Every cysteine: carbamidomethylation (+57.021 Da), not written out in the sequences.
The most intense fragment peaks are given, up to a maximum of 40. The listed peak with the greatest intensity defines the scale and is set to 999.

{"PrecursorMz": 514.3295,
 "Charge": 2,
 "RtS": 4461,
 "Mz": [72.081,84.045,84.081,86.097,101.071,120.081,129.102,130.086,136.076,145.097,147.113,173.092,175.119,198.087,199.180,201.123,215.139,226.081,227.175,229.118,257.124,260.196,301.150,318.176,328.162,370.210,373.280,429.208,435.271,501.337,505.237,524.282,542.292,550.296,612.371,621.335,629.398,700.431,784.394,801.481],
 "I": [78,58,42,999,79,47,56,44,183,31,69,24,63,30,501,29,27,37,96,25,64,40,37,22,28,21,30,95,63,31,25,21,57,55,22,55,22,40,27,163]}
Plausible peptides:
* LITAQQILK [confident, 99%]
Mods: none
Monoisotopic mass: 1026.6437 Da
Precursor mass error: +0.7 ppm
Intensity explained: 76%
Bond coverage: 7 of 8
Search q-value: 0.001
Fragment assignments:
y1 +K: 147.113
y2 +L: 260.196
y3 +I: 373.280
y4 +Q: 501.337
y5 +Q: 629.398
y6 +A: 700.431
y7 +T: 801.481
b2 +LI: 227.175
y1-H2O: 129.102
y1-NH3: 130.086
y5-NH3: 612.371
a2: 199.180
int(TA-CO): 145.097
int(TA): 173.092
int(IT): 215.139
int(QQ): 257.124
int(TAQ): 301.150
int(AQQ): 328.162
int(QQI): 370.210
int(TAQQ): 429.208
Imm-Q-NH3: 84.045
Imm-K-NH3: 84.081
Imm-L/I: 86.097
Imm-Q: 101.071

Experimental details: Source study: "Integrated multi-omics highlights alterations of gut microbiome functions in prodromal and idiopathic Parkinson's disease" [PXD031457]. Protein cleavage by trypsin. Acquired on Q Exactive HF.